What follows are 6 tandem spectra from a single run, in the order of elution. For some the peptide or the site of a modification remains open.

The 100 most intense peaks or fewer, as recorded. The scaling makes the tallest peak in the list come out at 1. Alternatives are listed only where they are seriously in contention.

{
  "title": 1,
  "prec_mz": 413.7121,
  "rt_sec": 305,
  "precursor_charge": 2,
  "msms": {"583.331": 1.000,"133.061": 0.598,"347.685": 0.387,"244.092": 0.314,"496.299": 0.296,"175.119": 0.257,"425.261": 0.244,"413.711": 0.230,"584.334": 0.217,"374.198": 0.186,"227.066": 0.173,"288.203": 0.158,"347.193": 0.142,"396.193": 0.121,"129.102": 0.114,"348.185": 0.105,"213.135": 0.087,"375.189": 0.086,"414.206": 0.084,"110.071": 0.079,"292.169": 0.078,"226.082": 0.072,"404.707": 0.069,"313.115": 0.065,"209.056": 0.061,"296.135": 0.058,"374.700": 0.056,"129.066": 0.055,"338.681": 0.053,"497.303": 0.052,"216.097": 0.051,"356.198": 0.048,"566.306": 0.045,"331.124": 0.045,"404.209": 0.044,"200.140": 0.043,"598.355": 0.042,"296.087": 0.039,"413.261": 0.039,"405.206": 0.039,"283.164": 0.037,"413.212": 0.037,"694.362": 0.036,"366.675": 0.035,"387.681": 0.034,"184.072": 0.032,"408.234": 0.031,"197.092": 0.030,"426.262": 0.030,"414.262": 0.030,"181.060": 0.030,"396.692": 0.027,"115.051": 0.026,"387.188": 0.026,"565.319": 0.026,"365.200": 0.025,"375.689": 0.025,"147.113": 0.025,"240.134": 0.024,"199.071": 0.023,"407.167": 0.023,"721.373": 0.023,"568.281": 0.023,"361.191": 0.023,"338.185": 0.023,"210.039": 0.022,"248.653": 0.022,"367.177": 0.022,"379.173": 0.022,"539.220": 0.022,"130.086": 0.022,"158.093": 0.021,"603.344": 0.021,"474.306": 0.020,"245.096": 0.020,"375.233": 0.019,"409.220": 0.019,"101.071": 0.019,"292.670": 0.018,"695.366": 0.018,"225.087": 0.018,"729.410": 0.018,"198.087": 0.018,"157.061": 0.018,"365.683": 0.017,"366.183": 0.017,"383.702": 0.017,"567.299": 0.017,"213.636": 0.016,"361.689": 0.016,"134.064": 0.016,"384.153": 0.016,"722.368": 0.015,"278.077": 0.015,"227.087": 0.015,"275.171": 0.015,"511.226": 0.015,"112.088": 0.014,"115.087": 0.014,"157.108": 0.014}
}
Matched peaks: 175.119 -> y1 +R | 288.203 -> y2 +I | 425.261 -> y3 +H | 496.299 -> y4 +A | 248.653 -> y4++ | 583.331 -> y5 +S | 292.169 -> y5++ | 356.198 -> y6++ +Q | 244.092 -> b2 +DQ | 331.124 -> b3 +S | 539.220 -> b5 +AH | 157.108 -> y1-H2O | 158.093 -> y1-NH3 | 408.234 -> y3-NH3 | 565.319 -> y5-H2O | 566.306 -> y5-NH3 | 283.164 -> y5-H2O++ | 694.362 -> y6-NH3 | 347.193 -> y6-H2O++ | 347.685 -> y6-NH3++ | 226.082 -> b2-H2O | 227.066 -> b2-NH3 | 313.115 -> b3-H2O | 384.153 -> b4-H2O | 216.097 -> a2 | 511.226 -> a5 | 404.707 -> prec-H2O++ | 413.711 -> prec++ | 296.135 -> internal SAH | 409.220 -> internal SAHI | 101.071 -> Q immonium | 110.071 -> H immonium | 112.088 -> R-NH3 immonium | 227.087 -> b2-H2O 13C | 245.096 -> b2 13C | 292.670 -> y5++ 13C | 348.185 -> y6-NH3++ 13C | 405.206 -> prec-H2O++ 13C | 426.262 -> y3 13C | 497.303 -> y4 13C | 584.334 -> y5 13C | 695.366 -> y6-NH3 13C
Best candidate: DQSAHIR
Assignment confidence: 99%
Modifications: none; Explained intensity: 64%; Stretches of unproven order: none

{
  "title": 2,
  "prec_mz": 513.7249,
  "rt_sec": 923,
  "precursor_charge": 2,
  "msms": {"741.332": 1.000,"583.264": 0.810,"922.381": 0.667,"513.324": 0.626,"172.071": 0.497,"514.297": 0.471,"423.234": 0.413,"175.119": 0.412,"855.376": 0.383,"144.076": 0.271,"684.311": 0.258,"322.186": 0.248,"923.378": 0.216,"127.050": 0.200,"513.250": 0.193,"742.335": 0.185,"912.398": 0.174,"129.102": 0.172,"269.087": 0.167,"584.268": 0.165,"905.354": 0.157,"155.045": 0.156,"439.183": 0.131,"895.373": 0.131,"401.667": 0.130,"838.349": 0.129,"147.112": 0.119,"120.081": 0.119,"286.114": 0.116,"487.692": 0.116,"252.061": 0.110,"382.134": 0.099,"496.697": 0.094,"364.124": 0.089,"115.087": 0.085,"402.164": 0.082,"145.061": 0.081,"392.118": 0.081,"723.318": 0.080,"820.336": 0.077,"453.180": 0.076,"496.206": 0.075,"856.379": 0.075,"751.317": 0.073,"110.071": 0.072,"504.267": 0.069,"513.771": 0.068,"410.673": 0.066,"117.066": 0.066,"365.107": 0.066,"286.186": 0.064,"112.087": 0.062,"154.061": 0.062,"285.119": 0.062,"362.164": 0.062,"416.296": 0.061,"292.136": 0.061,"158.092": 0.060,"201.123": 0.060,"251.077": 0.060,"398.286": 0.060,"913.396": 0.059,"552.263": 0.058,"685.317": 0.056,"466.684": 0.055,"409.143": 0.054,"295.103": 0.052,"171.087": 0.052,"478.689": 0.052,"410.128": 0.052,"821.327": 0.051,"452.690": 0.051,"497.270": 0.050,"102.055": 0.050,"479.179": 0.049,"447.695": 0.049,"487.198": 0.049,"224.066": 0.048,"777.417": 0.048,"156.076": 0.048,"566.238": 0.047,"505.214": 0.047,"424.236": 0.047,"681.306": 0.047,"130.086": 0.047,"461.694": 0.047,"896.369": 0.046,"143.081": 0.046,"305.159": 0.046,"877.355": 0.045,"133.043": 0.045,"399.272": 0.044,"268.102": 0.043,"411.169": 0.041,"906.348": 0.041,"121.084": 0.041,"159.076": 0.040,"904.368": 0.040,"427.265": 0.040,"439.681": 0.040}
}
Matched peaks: 175.119 -> y1 +R | 322.186 -> y2 +F | 423.234 -> y3 +T | 583.264 -> y4 +C(+57.02) | 292.136 -> y4++ | 684.311 -> y5 +T | 741.332 -> y6 +G | 855.376 -> y7 +N | 912.398 -> y8 +G | 172.071 -> b2 +NG | 286.114 -> b3 +N | 158.092 -> y1-NH3 | 305.159 -> y2-NH3 | 566.238 -> y4-NH3 | 723.318 -> y6-H2O | 362.164 -> y6-H2O++ | 838.349 -> y7-NH3 | 895.373 -> y8-NH3 | 447.695 -> y8-H2O++ | 154.061 -> b2-H2O | 155.045 -> b2-NH3 | 268.102 -> b3-H2O | 269.087 -> b3-NH3 | 144.076 -> a2 | 505.214 -> prec-NH3++ | 159.076 -> internal GT | 112.087 -> R-NH3 immonium | 120.081 -> F immonium | 133.043 -> C(cam) immonium | 424.236 -> y3 13C | 584.268 -> y4 13C | 685.317 -> y5 13C | 742.335 -> y6 13C | 856.379 -> y7 13C | 896.369 -> y8-NH3 13C | 913.396 -> y8 13C
Best candidate: NGNGTC(+57.02)TFR
Assignment confidence: 99%
Modifications: carbamidomethylation on C6; Explained intensity: 51%; Stretches of unproven order: none

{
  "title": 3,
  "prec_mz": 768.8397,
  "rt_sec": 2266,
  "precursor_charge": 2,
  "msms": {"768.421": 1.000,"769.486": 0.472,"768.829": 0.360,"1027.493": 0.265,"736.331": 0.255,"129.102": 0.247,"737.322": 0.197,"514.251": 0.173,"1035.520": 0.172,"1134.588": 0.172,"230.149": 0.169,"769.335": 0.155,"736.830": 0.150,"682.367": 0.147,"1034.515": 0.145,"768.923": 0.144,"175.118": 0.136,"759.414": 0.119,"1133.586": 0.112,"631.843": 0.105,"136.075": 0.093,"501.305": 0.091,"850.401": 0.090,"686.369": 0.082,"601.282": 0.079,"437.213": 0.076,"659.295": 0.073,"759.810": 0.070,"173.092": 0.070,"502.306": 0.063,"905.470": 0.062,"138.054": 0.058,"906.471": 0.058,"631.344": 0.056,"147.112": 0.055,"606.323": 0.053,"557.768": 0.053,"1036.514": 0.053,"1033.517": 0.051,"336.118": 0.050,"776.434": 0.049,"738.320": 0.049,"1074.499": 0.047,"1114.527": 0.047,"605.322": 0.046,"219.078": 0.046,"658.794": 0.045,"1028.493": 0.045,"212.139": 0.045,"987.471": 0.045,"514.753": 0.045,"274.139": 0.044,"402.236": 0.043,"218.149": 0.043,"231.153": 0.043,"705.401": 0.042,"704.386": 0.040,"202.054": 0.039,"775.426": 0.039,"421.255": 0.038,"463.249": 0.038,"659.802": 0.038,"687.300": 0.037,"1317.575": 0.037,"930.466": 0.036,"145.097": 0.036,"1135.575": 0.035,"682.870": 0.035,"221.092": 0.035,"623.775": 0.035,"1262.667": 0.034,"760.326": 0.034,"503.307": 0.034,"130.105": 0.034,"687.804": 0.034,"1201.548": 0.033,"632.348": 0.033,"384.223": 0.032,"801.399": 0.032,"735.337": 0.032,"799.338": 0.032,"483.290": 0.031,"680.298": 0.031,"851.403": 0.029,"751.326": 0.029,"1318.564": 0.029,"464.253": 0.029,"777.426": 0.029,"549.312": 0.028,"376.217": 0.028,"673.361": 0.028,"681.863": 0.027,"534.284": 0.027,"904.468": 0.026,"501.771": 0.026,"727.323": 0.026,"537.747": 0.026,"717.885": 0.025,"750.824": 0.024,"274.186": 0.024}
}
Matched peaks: 175.118 -> y1 +R | 274.186 -> y2 +V | 421.255 -> y3 +F | 549.312 -> y4 +Q | 686.369 -> y5 +H | 801.399 -> y6 +D | 1027.493 -> y8 +PE | 514.251 -> y8++ | 1114.527 -> y9 +S | 557.768 -> y9++ | 1201.548 -> y10 +S | 601.282 -> y10++ | 658.794 -> y11++ +D | 687.300 -> y12++ +G | 221.092 -> b2 +YG | 336.118 -> b3 +D | 760.326 -> prec-NH3++ | 136.075 -> Y immonium | 514.753 -> y8++ 13C | 659.295 -> y11++ 13C | 659.802 -> y11++ 13C2 | 687.804 -> y12++ 13C | 1028.493 -> y8 13C
Best candidate: YGDSSPEDHQFVR
Assignment confidence: 99%
Modifications: none; Explained intensity: 19%; Stretches of unproven order: P6-E7
Likely also present: TATKVEEAVAASSAAK (2+, m/z 767.41): 147.112 -> y1 | 173.092 -> b2 | 218.149 -> y2 | 274.139 -> b3 | 376.217 -> y4 | 402.236 -> b4 | 463.249 -> y5 | 501.305 -> b5 | 534.284 -> y6 | 605.322 -> y7 | 775.426 -> y9 | 904.468 -> y10 | 1033.517 -> y11

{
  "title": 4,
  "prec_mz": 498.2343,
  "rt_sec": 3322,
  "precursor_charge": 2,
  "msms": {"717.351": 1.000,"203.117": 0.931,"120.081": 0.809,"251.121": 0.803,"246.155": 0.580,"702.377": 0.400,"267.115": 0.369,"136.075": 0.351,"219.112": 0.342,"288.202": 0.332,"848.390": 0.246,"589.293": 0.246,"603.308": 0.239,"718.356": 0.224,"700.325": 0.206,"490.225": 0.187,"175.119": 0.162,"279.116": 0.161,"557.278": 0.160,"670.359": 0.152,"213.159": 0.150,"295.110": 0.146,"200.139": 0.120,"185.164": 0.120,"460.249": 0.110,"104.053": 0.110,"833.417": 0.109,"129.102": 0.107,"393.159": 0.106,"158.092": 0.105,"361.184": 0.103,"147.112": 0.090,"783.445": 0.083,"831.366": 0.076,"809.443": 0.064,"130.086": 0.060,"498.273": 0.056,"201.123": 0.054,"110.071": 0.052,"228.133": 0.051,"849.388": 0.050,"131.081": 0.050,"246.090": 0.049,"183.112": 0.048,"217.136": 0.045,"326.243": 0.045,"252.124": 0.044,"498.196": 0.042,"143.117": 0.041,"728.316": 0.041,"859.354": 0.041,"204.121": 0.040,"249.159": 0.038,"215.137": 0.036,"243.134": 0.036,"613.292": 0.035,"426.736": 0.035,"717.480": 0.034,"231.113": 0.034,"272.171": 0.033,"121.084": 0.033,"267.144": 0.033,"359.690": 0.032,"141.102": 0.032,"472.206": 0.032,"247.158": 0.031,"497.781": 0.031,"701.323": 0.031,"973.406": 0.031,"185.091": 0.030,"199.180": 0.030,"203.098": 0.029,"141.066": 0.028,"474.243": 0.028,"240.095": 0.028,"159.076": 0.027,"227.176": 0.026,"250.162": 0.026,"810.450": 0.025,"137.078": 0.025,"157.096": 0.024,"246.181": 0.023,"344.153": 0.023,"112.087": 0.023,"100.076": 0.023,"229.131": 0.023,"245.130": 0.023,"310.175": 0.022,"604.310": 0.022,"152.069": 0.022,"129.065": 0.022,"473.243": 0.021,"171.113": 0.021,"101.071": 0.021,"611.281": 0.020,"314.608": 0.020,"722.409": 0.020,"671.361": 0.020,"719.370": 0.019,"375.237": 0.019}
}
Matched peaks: 175.119 -> y1 +R | 246.155 -> y2 +A | 361.184 -> y3 +D | 490.225 -> y4 +E | 603.308 -> y5 +L | 717.351 -> y6 +N | 848.390 -> y7 +M | 279.116 -> b2 +FM | 393.159 -> b3 +N | 158.092 -> y1-NH3 | 229.131 -> y2-NH3 | 344.153 -> y3-NH3 | 700.325 -> y6-NH3 | 831.366 -> y7-NH3 | 251.121 -> a2 | 200.139 -> internal NL-CO | 215.137 -> internal LE-CO | 228.133 -> internal NL | 243.134 -> internal LE | 246.090 -> internal MN | 472.206 -> internal NLED | 104.053 -> M immonium | 112.087 -> R-NH3 immonium | 120.081 -> F immonium | 121.084 -> F immonium 13C | 247.158 -> y2 13C | 252.124 -> a2 13C | 604.310 -> y5 13C | 701.323 -> y6-NH3 13C | 718.356 -> y6 13C | 849.388 -> y7 13C
Best candidate: FMNLEDAR
Assignment confidence: 99%
Modifications: none; Explained intensity: 49%; Stretches of unproven order: none
Likely also present: YMIEGDLR (2+, m/z 498.75): 288.202 -> y2 | 295.110 -> b2 | 460.249 -> y4 | 589.293 -> y5 | 702.377 -> y6 | 833.417 -> y7

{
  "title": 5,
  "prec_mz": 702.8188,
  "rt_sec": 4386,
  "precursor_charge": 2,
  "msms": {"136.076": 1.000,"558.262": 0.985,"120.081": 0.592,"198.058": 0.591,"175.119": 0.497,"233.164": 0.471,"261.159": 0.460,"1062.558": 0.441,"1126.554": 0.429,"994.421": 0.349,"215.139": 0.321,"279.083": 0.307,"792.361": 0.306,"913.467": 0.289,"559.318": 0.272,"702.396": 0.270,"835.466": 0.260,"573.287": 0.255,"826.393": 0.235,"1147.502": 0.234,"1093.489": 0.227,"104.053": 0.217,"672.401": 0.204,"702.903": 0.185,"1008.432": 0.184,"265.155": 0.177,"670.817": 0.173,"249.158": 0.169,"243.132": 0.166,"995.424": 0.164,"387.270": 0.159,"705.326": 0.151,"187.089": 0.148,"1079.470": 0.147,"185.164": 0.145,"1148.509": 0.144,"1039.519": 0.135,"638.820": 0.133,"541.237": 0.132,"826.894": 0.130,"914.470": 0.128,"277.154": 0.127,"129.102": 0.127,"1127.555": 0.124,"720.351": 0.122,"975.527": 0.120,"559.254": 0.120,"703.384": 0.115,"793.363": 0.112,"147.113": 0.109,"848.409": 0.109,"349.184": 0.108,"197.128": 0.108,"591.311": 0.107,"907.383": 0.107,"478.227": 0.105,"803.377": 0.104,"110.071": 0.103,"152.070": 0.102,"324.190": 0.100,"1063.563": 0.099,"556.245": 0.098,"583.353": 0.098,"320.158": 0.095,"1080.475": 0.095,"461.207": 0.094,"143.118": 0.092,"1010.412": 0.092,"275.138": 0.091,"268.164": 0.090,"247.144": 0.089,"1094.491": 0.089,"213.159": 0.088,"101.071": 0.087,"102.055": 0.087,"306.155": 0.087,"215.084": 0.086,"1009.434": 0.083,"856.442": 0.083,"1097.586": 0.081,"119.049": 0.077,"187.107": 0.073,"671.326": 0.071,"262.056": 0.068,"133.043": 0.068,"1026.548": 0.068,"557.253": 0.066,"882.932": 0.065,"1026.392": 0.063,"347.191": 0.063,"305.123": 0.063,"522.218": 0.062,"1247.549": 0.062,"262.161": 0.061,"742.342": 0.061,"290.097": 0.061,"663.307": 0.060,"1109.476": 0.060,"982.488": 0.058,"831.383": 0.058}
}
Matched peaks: 175.119 -> y1 +R | 387.270 -> y3 +LV | 559.318 -> y5 +GD | 672.401 -> y6 +L | 835.466 -> y7 +Y | 1039.519 -> y9 +GM(+15.99) | 1126.554 -> y10 +S | 279.083 -> b2 +MM(+15.99) | 975.527 -> y9-CH4SO | 1062.558 -> y10-CH4SO | 215.084 -> b2-CH4SO | 670.817 -> prec-CH4SO++ | 104.053 -> M immonium | 136.076 -> Y immonium | 1063.563 -> y10-CH4SO 13C | 1127.555 -> y10 13C
Best candidate: MM(+15.99)SGM(+15.99)YLGDLVR
Assignment confidence: 70%
Close rivals: M(+15.99)MSGM(+15.99)YLGDLVR, 30%
The fragments leave the site open.

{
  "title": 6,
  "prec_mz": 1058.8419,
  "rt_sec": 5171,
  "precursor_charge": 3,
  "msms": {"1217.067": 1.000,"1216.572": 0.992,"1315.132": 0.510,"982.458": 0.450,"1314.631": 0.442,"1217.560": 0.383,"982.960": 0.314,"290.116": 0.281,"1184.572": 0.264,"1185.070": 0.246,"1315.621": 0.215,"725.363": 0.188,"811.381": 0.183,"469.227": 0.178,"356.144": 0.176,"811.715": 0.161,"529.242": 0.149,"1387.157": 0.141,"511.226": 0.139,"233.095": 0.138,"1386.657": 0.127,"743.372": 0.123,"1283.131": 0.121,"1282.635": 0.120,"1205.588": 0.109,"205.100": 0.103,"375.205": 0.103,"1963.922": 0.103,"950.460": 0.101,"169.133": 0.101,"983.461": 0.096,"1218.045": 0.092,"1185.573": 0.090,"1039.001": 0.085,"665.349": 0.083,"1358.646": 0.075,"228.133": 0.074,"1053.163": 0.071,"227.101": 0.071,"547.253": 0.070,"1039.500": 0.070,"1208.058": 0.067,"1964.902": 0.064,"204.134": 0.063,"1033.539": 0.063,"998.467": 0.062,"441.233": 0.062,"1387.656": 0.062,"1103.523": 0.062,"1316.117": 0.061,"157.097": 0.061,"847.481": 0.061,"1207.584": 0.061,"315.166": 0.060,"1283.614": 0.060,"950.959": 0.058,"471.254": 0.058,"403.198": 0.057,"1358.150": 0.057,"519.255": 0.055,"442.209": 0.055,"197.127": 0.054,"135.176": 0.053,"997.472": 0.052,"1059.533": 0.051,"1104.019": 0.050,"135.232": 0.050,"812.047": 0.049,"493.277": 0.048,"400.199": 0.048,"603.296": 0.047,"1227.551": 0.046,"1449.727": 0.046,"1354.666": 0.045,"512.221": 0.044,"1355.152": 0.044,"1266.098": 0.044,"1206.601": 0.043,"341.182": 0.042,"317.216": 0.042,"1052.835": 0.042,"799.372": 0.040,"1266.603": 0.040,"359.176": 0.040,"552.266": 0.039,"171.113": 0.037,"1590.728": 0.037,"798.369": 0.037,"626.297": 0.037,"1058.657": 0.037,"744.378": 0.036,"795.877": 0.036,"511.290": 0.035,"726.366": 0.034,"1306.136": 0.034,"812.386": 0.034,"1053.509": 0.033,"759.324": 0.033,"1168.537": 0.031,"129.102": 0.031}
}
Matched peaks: 204.134 -> y2 +GK | 317.216 -> y3 +L | 847.481 -> y7 | 1033.539 -> y9 +AD | 1205.588 -> y11 +GD | 603.296 -> y11++ | 1590.728 -> y16 | 795.877 -> y16++ | 1963.922 -> y19 +PEF | 982.458 -> y19++ | 1039.001 -> y20++ +I | 1103.523 -> y21++ +E | 1216.572 -> y23++ +PE | 1266.098 -> y24++ +V | 1314.631 -> y25++ +P | 1358.150 -> y26++ +S | 1386.657 -> y27++ +G | 233.095 -> b2 +TM | 290.116 -> b3 +G | 403.198 -> b4 +L | 547.253 -> b6 +GS | 743.372 -> b8 +PV | 129.102 -> y1-H2O | 950.460 -> y19-CH4SO++ | 1184.572 -> y23-CH4SO++ | 1208.058 -> y23-NH3++ | 1282.635 -> y25-CH4SO++ | 1306.136 -> y25-NH3++ | 442.209 -> b5-H2O | 529.242 -> b6-H2O | 626.297 -> b7-H2O | 725.363 -> b8-H2O | 205.100 -> a2 | 375.205 -> a4 | 519.255 -> a6 | 1052.835 -> prec-H2O+++ | 169.133 -> internal PV-CO | 171.113 -> internal GL | 197.127 -> internal PV | 227.101 -> internal PE | 228.133 -> internal GLG | 315.166 -> internal GLGS | 341.182 -> internal GSPV | 356.144 -> internal PEE | 359.176 -> internal MGLG | 469.227 -> internal PEEI | 552.266 -> internal PVPEE | 665.349 -> internal PVPEEI | 726.366 -> b8-H2O 13C | 744.378 -> b8 13C | 950.959 -> y19-CH4SO++ 13C | 982.960 -> y19++ 13C | 983.461 -> y19++ 13C2 | 1039.500 -> y20++ 13C | 1053.163 -> prec-H2O+++ 13C | 1104.019 -> y21++ 13C | 1185.070 -> y23-CH4SO++ 13C | 1185.573 -> y23-CH4SO++ 13C2 | 1206.601 -> y11 13C | 1217.067 -> y23++ 13C | 1217.560 -> y23++ 13C2 | 1266.603 -> y24++ 13C | 1283.131 -> y25-CH4SO++ 13C | 1315.132 -> y25++ 13C | 1358.646 -> y26++ 13C | 1387.157 -> y27++ 13C | 1387.656 -> y27++ 13C2
Best candidate: TMGLGSPVPEEIPEFGAAADGDADRNM(+15.99)ILGK
Assignment confidence: 99%
Modifications: oxidation on M27; Explained intensity: 81%; Stretches of unproven order: T1-M2, P9-E10, P13-F15, G16-D20, G21-D22, A23-D24, R25-I28, G30-K31

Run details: The sample under study is from Marchantia polymorpha. The sample: run type: fraction series; material: thallus with rhizoids; pooled conditions: Tak-1, Tak-2, Mpfer-1, Mpmri-1; extract: strong cation exchange fractionation; fraction: SCX fraction 7. Digest: trypsin. Measured on Q Exactive Plus (HCD).